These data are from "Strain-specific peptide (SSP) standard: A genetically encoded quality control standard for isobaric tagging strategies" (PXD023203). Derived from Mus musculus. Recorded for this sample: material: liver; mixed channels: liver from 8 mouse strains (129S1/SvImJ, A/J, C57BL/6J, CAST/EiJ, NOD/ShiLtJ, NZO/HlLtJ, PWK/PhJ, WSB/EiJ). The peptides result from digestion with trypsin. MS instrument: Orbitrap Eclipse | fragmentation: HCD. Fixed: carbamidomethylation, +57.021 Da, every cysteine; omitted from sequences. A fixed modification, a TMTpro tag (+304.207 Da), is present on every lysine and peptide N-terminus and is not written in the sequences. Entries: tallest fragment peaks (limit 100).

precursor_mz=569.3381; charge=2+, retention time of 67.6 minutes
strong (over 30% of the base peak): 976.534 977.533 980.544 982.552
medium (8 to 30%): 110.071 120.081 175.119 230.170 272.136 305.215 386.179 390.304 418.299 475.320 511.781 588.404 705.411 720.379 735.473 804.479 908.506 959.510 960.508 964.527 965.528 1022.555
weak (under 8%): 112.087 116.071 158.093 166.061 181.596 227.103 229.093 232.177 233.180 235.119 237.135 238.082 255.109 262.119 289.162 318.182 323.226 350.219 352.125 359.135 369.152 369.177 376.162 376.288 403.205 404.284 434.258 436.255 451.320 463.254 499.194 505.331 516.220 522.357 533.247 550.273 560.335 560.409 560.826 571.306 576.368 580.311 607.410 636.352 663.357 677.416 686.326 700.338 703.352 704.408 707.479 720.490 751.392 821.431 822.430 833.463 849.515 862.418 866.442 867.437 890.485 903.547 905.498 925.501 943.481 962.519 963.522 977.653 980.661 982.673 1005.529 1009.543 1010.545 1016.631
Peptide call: IGLFNNR (confidence 0.99)
Mods: only the fixed ones
Chemical formula: C45[13C]7H85N13[15N]2O13
Calculated mass: 1136.6627 Da
Bond coverage: 6 of 6
Protein's organism: Mus musculus
Neutral mass: 1136.662 Da
Order taken from the database: none
Assigned peaks: 112.087 is immonium R-NH3, 120.081 is immonium F, 158.093 is y1-NH3, 175.119 is y1, 272.136 is y2-NH3, 289.162 is y2, 305.215 is whole tag, 318.182 is GLF internal, 376.162 is FNN internal, 386.179 is y3-NH3, 390.304 is a1, 403.205 is y3, 418.299 is b1, 475.320 is b2, 533.247 is y4-NH3, 550.273 is y4, 560.335 is precursor-H2O²⁺, 560.409 is a3, 560.826 is precursor-NH3²⁺, 588.404 is b3, 663.357 is y5, 703.352 is y6-NH3, 707.479 is a4, 720.379 is y6, 735.473 is b4, 849.515 is b5